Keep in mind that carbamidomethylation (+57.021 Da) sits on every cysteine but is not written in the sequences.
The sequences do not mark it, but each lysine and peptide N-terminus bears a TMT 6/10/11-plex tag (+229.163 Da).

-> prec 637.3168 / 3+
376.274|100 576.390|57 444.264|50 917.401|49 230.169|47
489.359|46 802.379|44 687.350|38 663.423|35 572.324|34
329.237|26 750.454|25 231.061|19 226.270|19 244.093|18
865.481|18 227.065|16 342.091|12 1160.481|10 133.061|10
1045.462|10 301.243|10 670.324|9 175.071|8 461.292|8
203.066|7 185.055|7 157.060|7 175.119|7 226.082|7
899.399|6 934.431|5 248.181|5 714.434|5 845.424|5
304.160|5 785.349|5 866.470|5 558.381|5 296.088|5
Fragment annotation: int(SS-H2O) = 157.06, int(SS) = 175.07, int(DS-H2O) = 185.06, int(DS) = 203.07, intact tag = 230.17, int(DD) = 231.06, int(DQ) = 244.09, a1 = 301.24, b1 = 329.24, y1 = 376.27, b2 = 444.26, y2 = 489.36, y3-H2O = 558.38, b3 = 572.32, y3 = 576.39, y4 = 663.42, b4-NH3 = 670.32, b4 = 687.35, y5 = 750.45, b5-NH3 = 785.35, b5 = 802.38, y6 = 865.48, b6-H2O = 899.40, b6 = 917.40, b7 = 1045.46, b8 = 1160.48
Shortlist:
  VDQDDDQDSSSLK, secure, 99%
Modified residues: only the fixed ones; Theoretical neutral mass: 1908.9318 Da; Precursor mass error: -1.7 ppm; Bonds covered: 12 of 12; Protein match: RING finger protein 214 (RNF214, Q8ND24); Position in protein: 186-198; Measured neutral mass: 1908.929 Da

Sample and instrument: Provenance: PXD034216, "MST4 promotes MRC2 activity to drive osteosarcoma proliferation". The specimen is from Homo sapiens. Sample details: strain: SaOS-2; material: osteosarcoma cells; tmt mix: MST4 overexpression and empty vector control, three replicates each. Digestion was done with trypsin. Measured on Orbitrap Fusion (HCD).